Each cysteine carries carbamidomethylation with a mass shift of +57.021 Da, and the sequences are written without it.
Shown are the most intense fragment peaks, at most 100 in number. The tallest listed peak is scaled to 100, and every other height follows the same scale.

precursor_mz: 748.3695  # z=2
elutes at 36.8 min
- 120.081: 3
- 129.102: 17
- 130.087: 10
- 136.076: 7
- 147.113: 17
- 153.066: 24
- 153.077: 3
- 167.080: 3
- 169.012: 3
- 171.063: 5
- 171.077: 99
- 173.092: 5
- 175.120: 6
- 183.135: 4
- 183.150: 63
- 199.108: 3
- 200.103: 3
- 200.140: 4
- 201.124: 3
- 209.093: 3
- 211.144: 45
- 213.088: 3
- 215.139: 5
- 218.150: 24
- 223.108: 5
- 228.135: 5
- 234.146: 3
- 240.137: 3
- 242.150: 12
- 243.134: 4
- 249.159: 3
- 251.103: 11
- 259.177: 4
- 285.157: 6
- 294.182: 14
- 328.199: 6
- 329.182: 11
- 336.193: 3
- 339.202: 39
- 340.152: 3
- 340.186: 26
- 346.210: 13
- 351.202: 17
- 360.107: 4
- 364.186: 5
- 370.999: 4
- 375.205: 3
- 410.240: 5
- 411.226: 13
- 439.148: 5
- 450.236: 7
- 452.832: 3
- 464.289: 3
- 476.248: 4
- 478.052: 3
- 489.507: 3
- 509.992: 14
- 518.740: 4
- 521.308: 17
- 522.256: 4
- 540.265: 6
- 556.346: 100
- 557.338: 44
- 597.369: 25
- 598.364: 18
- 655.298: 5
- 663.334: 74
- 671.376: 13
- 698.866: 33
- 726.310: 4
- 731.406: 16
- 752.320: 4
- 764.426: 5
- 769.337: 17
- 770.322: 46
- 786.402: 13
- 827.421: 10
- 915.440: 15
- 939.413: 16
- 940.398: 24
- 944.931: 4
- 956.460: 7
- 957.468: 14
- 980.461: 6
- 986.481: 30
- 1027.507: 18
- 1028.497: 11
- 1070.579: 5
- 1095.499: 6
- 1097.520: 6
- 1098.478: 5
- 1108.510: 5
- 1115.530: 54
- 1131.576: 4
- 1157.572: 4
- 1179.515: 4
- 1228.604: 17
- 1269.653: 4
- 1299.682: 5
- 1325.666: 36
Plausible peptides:
1) (+42.01)-EPLQAEDDPLQAK - 0.99
Molecular formula: C64H102N16O25
Calculated monoisotopic mass: 1494.7202 Da
Matched intensity: 27%
Organism: Homo sapiens
Order taken from the database: E1-Q4, P9-L10
Peak assignments:
* 147.113 = y1
* 218.150 = y2
* 346.210 = y3
* 556.346 = y5
* 671.376 = y6
* 336.193 = y6++
* 786.402 = y7
* 915.440 = y8
* 986.481 = y9
* 940.398 = b8
* 129.102 = y1-H2O
* 130.087 = y1-NH3
* 200.140 = y2-H2O
* 201.124 = y2-NH3
* 328.199 = y3-H2O
* 329.182 = y3-NH3
* 1097.520 = y10-NH3
* 251.103 = b2-H2O
* 364.186 = b3-H2O
* 339.202 = int PLQ
* 360.107 = int EDD
* 410.240 = int PLQA

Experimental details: The origin of the sample is Homo sapiens. The peptide ions were fragmented by HCD.